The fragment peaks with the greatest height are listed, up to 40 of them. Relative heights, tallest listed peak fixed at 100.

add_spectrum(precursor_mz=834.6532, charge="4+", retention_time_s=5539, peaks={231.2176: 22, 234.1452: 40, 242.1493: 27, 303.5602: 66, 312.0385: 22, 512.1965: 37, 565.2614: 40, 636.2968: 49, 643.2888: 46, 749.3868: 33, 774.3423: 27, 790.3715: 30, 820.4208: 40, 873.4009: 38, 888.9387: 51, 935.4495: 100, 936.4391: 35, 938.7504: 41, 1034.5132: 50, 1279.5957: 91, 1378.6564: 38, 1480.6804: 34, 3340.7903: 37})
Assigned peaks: y2 234.1452, b5-H2O 512.1965, y5 565.2614, y6 636.2968, b6 643.2888, y7 749.3868, b7 774.3423, y8 820.4208, b8 873.4009, y18^2+ 888.9387, y9 935.4495, y10 1034.5132, y13 1279.5957, y14 1378.6564
Candidate: EAVDDIMVTLNEAASEVGLVGGMVDAIAEAMSK - 90%
Calculated monoisotopic mass: 3334.5982 Da; Error: -4.4 ppm; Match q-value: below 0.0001; Source protein: Talin 2 (TLN2, F1MQI1); Location: 1817-1849; Protein's organism: Bos taurus; Measured neutral mass: 3334.584 Da

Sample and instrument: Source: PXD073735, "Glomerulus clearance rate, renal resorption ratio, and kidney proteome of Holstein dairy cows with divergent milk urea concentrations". Derived from Bos taurus. Conditions of this sample: strain: German Holstein; material: kidney cortex and medulla; medium: total mixed ration, 15% crude protein. Proteolytic enzyme: trypsin. Spectra were acquired on Q Exactive HF.